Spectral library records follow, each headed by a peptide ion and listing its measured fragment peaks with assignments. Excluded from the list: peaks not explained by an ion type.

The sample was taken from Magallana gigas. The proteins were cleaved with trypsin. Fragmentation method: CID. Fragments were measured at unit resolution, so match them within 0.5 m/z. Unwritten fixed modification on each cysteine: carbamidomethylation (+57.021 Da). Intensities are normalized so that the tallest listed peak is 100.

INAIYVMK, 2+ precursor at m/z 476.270
| 724.43 | 100 | y(6);
| 467.55 | 59 | precursor-H2O²⁺;
| 540.29 | 43 | y(4);
| 725.44 | 36 | y(6) 13C;
| 228.18 | 30 | b(2);
| 653.40 | 26 | y(5);
| 838.46 | 21 | y(7);
| 299.25 | 15 | b(3);
| 395.28 | 12 | b(4)-NH3;
| 541.28 | 11 | y(4) 13C;
| 654.39 | 9 | y(5) 13C;
| 839.45 | 9 | y(7) 13C;
| 211.13 | 8 | b(2)-NH3;
| 674.46 | 8 | b(6);
| 377.34 | 6 | y(3);
| 412.36 | 5 | b(4);
| 278.18 | 4 | y(2);
| 821.51 | 4 | y(7)-NH3;
| 396.19 | 4 | b(4)-NH3 13C;
| 788.46 | 3 | b(7)-NH3;
| 200.15 | 2 | a(2)
Confidence: confident, 99%

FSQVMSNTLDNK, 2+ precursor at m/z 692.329
| 683.60 | 100 | precursor-H2O²⁺;
| 922.52 | 81 | y(8);
| 791.48 | 55 | y(7);
| 1021.52 | 30 | y(9);
| 923.53 | 27 | y(8) 13C;
| 462.33 | 23 | b(4);
| 593.37 | 22 | b(5);
| 792.48 | 21 | y(7) 13C;
| 575.22 | 20 | b(5)-H2O or y(10)²⁺;
| 680.44 | 17 | b(6);
| 704.47 | 15 | y(6);
| 376.30 | 13 | y(3);
| 1022.54 | 13 | y(9) 13C;
| 363.34 | 13 | b(3);
| 1123.57 | 12 | b(10);
| 261.23 | 12 | y(2);
| 489.24 | 10 | y(4);
| 1008.52 | 10 | b(9);
| 590.40 | 10 | y(5);
| 619.15 | 9 | y(11)²⁺;
| 434.36 | 9 | a(4);
| 991.47 | 8 | b(9)-NH3;
| 705.53 | 8 | y(6) 13C;
| 345.31 | 7 | b(3)-H2O;
| 1124.51 | 7 | b(10) 13C;
| 905.48 | 7 | y(8)-NH3;
| 594.31 | 7 | b(5) 13C;
| 1004.52 | 6 | y(9)-NH3;
| 681.49 | 6 | b(6) 13C;
| 990.51 | 6 | b(9)-H2O;
| 1009.50 | 5 | b(9) 13C;
| 774.45 | 5 | y(7)-NH3;
| 773.49 | 5 | y(7)-H2O
Confidence: confident, 99%

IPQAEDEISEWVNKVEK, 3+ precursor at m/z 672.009
| 634.59 | 100 | y(16)³⁺;
| 902.63 | 12 | y(7) or y(15)²⁺;
| 838.63 | 12 | y(14)²⁺;
| 951.16 | 12 | y(16)²⁺;
| 803.04 | 5 | y(13)²⁺;
| 738.71 | 2 | y(12)²⁺
Confidence: confident, 99%